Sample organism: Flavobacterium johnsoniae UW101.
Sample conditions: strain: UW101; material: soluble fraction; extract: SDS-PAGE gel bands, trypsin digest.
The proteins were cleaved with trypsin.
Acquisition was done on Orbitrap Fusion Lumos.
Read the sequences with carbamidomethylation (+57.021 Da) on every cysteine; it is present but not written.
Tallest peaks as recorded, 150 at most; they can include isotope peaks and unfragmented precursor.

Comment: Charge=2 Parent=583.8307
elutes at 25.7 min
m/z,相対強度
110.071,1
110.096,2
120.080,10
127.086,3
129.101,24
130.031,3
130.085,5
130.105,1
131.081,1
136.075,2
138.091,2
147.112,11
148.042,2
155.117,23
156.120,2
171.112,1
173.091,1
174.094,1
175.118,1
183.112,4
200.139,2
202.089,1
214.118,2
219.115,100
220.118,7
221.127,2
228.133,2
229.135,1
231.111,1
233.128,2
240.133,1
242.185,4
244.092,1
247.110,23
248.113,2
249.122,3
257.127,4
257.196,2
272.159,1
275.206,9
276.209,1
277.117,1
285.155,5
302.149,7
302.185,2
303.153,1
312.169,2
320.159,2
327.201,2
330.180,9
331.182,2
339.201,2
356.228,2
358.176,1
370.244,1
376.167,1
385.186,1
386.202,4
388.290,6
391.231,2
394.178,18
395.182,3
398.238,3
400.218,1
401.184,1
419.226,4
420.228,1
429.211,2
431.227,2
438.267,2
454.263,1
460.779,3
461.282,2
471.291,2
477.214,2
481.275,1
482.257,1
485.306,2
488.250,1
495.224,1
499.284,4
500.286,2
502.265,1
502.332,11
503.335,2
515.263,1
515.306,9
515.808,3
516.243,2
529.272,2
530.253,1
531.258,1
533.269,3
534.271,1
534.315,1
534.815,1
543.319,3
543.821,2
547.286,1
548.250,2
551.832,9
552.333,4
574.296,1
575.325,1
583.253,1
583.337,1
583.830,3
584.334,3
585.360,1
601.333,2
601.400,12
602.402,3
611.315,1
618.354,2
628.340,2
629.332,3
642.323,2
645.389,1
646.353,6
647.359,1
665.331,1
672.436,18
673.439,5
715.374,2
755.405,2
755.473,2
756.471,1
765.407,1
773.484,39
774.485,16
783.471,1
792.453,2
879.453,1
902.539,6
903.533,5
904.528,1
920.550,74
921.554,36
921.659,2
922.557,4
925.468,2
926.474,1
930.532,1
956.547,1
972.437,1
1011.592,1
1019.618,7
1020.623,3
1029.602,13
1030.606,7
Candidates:
1) M[Oxidation]VFTAVNLKK	99%
Modified residues: oxidation on M1 | Calculated monoisotopic mass: 1165.6529 Da | Bond coverage: 9 of 9 | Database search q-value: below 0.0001 | Source protein: Uncharacterized protein (Fjoh_2976, A5FFM1) | Residues: 1-10 | Taxon: Flavobacterium johnsoniae | Precursor neutral mass: 1165.647 Da | Order taken from the database: none
Fragment assignments:
imm(F): 120.08
y1-H2O: 129.10
y1-NH3: 130.09
y1-H2O isotope: 130.11
y1: 147.11
internal AV: 171.11
internal TA: 173.09
b2-CH4SO: 183.11
internal NL-CO: 200.14
internal VN: 214.12
a2: 219.12
a2 isotope: 220.12
internal FT-CO: 221.13
internal NL: 228.13
internal FT-H2O: 231.11
internal LK: 242.19
b2: 247.11
b2 isotope: 248.11
internal FT: 249.12
y2-H2O: 257.20
internal TAV: 272.16
y2: 275.21
y2 isotope: 276.21
internal AVN: 285.16
internal FTA-H2O: 302.15
internal FTA-H2O isotope: 303.15
internal FTA: 320.16
internal VNL: 327.20
b3-CH4SO: 330.18
b3-CH4SO isotope: 331.18
internal NLK: 356.23
b3-H2O: 376.17
internal TAVN: 386.20
y3: 388.29
b3: 394.18
b3 isotope: 395.18
internal AVNL: 398.24
internal VFTA: 419.23
internal VFTA isotope: 420.23
b4-CH4SO: 431.23
y8++: 460.78
y8++ isotope: 461.28
b4-H2O: 477.21
y4-NH3: 485.31
b4: 495.22
b9-NH3++: 502.27
y4: 502.33
y4 isotope: 503.34
b5-H2O: 548.25
precursor-CH4SO++: 551.83
precursor-CH4SO++ isotope: 552.33
precursor++: 583.83
precursor++ isotope: 584.33
b6-CH4SO: 601.33
y5: 601.40
y5 isotope: 602.40
b6: 665.33
y6: 672.44
y6 isotope: 673.44
b7-CH4SO: 715.37
y7-H2O: 755.47
y7-H2O isotope: 756.47
y7: 773.48
y7 isotope: 774.49
y8-H2O: 902.54
y8: 920.55
y8 isotope: 921.55
y8 2nd isotope: 922.56
b9-CH4SO: 956.55
y9: 1019.62
y9 isotope: 1020.62